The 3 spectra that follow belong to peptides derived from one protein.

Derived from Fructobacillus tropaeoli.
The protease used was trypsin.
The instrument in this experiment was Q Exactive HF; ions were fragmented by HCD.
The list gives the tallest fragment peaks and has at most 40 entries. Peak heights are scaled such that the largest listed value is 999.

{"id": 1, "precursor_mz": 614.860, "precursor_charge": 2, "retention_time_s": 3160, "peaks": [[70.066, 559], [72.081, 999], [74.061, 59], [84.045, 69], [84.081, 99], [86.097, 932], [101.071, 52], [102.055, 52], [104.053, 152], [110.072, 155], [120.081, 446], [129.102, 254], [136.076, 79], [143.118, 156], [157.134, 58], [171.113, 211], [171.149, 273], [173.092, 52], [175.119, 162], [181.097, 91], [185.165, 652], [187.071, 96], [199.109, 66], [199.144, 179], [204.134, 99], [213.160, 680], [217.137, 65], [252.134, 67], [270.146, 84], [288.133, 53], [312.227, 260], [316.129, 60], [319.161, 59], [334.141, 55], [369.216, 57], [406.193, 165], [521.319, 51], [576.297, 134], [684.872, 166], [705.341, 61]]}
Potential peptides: {"LVVVIEGISDGK": "99%"}
Interpreted peaks: Imm-V 72.08, Imm-E-18 84.05, Imm-K-17 84.08, Imm-L/I 86.10, Imm-E 102.06, y1-18 129.10, int. GI-28 143.12, int. GI 171.11, int. VV-28 171.15, a2 185.17, int. EG 187.07, int. VV 199.14, y2 204.13, b2 213.16, b3 312.23, y3 319.16, y4 406.19, y6 576.30, y7 705.34

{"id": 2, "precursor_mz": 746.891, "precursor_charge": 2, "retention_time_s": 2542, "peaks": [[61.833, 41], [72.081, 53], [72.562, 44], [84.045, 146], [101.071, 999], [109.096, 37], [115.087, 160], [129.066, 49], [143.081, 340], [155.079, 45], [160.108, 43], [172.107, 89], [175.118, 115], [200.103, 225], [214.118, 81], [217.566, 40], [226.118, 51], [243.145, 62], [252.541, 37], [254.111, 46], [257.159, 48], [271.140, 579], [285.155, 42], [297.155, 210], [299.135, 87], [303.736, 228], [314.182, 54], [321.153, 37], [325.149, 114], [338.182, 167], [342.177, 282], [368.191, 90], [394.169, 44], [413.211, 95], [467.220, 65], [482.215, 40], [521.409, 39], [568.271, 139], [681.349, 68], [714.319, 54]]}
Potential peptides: {"AAQAATGLQITEYR": "99%"}
Interpreted peaks: Imm-E-18 84.05, Imm-Q 101.07, a2 115.09, b2 143.08, int. AQ-28 172.11, y1 175.12, int. AQ 200.10, a3 243.15, b3-17 254.11, b3 271.14, a4 314.18, y2-17 321.15, b4-17 325.15, y2 338.18, b4 342.18, b5 413.21, y3 467.22, y4 568.27, y5 681.35

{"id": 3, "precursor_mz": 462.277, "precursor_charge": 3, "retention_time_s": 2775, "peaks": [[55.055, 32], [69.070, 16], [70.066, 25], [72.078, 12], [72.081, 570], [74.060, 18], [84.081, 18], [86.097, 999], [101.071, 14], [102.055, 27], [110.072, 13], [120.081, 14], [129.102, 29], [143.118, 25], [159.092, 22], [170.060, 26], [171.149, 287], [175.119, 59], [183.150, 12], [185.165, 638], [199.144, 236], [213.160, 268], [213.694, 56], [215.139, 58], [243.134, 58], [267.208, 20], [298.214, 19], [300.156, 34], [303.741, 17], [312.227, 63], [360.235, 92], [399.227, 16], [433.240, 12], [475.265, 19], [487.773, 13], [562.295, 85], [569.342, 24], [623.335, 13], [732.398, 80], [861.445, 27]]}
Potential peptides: {"LVVVIEGISDGKR": "99%"}
Interpreted peaks: Imm-V 72.08, Imm-K-17 84.08, Imm-L/I 86.10, Imm-E 102.06, int. VV-28 171.15, y1 175.12, a2 185.17, int. VV 199.14, b2 213.16, int. IE-28 215.14, int. IE 243.13, int. VVV 298.21, int. IEG 300.16, b3 312.23, y3 360.24, int. VIEG 399.23, y4 475.27, y9^2+ 487.77, y5 562.30, y7 732.40, y8 861.45

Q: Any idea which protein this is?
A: Fe2+ or Zn2+ uptake regulation protein Fur/Zur (Fur) (fur, A0A3F3GZ00).

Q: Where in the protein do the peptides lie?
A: LVVVIEGISDGK (63-74), LVVVIEGISDGKR (63-75), AAQAATGLQITEYR (109-122).

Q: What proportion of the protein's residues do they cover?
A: Coverage: 27 of 134 residues, 20%.